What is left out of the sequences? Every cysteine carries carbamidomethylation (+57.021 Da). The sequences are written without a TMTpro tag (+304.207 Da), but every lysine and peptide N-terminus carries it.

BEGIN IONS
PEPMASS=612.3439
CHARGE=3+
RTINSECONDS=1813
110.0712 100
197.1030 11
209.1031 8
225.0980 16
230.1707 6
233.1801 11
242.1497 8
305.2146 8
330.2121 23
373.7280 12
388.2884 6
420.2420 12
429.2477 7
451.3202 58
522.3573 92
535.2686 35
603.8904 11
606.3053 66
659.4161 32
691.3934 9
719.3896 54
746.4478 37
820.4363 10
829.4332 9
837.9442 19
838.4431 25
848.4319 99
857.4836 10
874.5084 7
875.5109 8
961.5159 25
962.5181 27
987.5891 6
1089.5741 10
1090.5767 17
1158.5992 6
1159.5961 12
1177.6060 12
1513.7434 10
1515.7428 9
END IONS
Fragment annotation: 451.3202: y1, 522.3573: y2, 659.4161: y3, 330.2121: y3²⁺, 746.4478: y4, 373.7280: y4²⁺, 874.5084: y5, 987.5891: y6, 420.2420: b1, 535.2686: b2, 606.3053: b3, 719.3896: b4, 848.4319: b5, 961.5159: b6, 1089.5741: b7, 857.4836: y5-NH3, 429.2477: y5-NH3²⁺, 1158.5992: b8-H2O, 691.3934: a4, 820.4363: a5, 197.1030: int. SH-CO, 209.1031: int. HA, 225.0980: int. SH, 242.1497: int. LQ, 110.0712: Imm-H, 305.2146: intact tag, 875.5109: y5 13C, 962.5181: b6 13C
Best hit: DDALELQSHAK, 0.99
Theoretical neutral mass: 1834.0082 Da
Error: +0.9 ppm
Share of listed intensity explained: 84%
Backbone bonds with an ion: 10 of 10
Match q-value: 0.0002
Residues whose order the peaks leave open: none

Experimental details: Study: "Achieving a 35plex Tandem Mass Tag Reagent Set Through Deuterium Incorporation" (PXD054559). Sample from Homo sapiens. Conditions of this sample: material: cells. enzyme=trypsin. The fragmentation method was HCD.